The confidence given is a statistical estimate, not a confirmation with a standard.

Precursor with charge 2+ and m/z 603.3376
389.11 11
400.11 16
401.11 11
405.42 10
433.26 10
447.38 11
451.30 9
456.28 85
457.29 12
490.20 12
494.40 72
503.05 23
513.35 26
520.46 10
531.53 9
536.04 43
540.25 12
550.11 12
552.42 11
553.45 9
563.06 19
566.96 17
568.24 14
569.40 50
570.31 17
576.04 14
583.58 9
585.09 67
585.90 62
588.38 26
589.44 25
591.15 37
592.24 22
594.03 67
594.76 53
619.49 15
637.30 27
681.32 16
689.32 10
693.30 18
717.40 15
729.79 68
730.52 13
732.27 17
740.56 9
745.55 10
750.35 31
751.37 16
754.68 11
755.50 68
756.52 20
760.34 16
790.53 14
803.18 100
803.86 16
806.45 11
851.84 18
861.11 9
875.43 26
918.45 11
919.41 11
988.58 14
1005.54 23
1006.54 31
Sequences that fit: {"LSSYWLPALR": "very high, 99%"}
Modified residues: none | Monoisotopic mass: 1204.6604 Da | Mass error: +0.2 ppm | Matched intensity: 28% | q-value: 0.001 | Source protein: Mitochondrial Rho GTPase (KP509_32G015700, A0A8T2QSP8) | Residues the ladder does not order: L1-S2, S3-Y4, P7-R10
Labelled peaks:
* 433.26 = b4-H2O
* 451.30 = b4
* 456.28 = y4
* 457.29 = y4 iso1
* 569.40 = y5
* 570.31 = y5 iso1
* 594.03 = prec-H2O 2+
* 637.30 = b5
* 750.35 = b6
* 751.37 = b6 iso1
* 755.50 = y6
* 756.52 = y6 iso1
* 918.45 = b8 or y7
* 1005.54 = y8

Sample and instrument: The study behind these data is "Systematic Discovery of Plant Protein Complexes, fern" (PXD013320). The biological material was derived from Ceratopteris richardii. The sample: run type: fraction series; material: frond extract; extract: native extract, size exclusion chromatography. Digestion enzyme: trypsin. The instrument was Orbitrap Fusion. Fragment m/z values are accurate only to about 0.5.